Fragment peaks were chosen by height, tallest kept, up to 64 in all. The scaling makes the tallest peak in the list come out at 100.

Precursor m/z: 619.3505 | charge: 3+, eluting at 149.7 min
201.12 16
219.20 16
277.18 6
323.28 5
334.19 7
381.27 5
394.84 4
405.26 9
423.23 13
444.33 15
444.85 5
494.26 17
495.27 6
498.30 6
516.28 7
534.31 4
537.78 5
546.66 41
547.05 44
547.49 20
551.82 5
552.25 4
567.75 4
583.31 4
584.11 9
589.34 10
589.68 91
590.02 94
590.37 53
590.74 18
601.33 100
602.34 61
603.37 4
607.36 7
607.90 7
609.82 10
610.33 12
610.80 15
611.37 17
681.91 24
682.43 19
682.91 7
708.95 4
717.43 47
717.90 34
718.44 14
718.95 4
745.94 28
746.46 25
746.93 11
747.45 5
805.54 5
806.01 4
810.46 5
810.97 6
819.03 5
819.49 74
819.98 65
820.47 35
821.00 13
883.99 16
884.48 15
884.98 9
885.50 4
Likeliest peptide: LK[+304.2054]EIVTNFLAGFEA
Conf.: 99%
Modified residues: an iTRAQ 8-plex tag on K2
Calculated mass: 1855.0398 Da
Precursor mass error: -5.5 ppm
Explained intensity: 27%
Bond coverage: 8 of 13
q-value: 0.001
Protein's organism: Homo sapiens
Marked peaks: y2 = 219.20 | y4 = 423.23 | y5 = 494.26 | y6 = 607.36 | b2 = 546.66 | b5++ = 444.33 | b9++ = 681.91 | b10++ = 717.43 | b11++ = 745.94 | b12++ = 819.49 | b13++ = 883.99 | y2-H2O = 201.12 | y4-H2O = 405.26 | y6-H2O = 589.34 | y5 M+1 = 495.27

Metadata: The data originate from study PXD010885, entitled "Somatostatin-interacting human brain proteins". The sample derives from Homo sapiens. The sample: material: brain frontal lobe extract; clinical group: non-dementia postmortem; extract: streptavidin affinity capture eluate with biotinylated somatostatin peptide baits; mixed baits: SST28, SST14, SST14Δ7–10 control. For digestion, trypsin was used. Spectra were acquired by CID fragmentation; the instrument was Orbitrap Fusion ETD. Low-resolution MS/MS; allow 0.5 m/z on fragment masses.